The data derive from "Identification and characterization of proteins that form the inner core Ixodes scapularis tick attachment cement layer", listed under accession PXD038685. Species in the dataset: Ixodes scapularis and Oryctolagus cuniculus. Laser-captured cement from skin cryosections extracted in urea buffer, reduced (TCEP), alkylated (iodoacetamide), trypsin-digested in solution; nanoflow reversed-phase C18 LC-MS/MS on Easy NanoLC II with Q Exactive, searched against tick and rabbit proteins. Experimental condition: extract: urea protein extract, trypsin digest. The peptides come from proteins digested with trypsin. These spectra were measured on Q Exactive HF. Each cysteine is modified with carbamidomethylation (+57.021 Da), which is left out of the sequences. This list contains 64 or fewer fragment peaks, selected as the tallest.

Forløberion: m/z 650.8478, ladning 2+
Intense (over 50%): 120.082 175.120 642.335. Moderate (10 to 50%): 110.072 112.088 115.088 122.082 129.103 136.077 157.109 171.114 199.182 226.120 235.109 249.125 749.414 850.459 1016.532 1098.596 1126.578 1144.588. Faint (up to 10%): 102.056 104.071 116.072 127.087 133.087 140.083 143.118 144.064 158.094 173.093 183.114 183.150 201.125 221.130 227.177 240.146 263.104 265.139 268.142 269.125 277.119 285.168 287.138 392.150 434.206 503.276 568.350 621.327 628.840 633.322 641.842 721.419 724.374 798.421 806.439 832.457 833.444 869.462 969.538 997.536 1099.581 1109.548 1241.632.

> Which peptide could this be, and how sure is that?
RQFAFVTFER - secure, 99%

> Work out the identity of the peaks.
642.335: precursor-NH3++
175.120: y1
120.082: imm. F
157.109: y1-H2O
1144.588: y9
1126.578: b9
1016.532: y8
749.414: b6
850.459: b7
112.088: imm. R-NH3
249.125: internal TF
158.094: y1-NH3
641.842: precursor-H2O++
183.114: internal VT-H2O
277.119: internal FE
201.125: internal VT
869.462: y7
997.536: b8
287.138: y2-NH3
102.056: imm. E
832.457: b7-H2O
721.419: a6
798.421: y6
268.142: b2-NH3
434.206: y3-NH3
633.322: b5-NH3
221.130: internal TF-CO
1109.548: b9-NH3
833.444: b7-NH3
969.538: a8
503.276: b4
285.168: b2

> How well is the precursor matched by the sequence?
A theoretical m/z of 650.8435 puts the error at +6.6 ppm.

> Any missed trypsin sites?
Yes; the enzyme missed 1, after R1.

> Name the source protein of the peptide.
Putative rna-binding protein musashi (A0A4D5S7B1, Ixodes scapularis), residues 190 to 199; number of other genes with the same peptide: 2.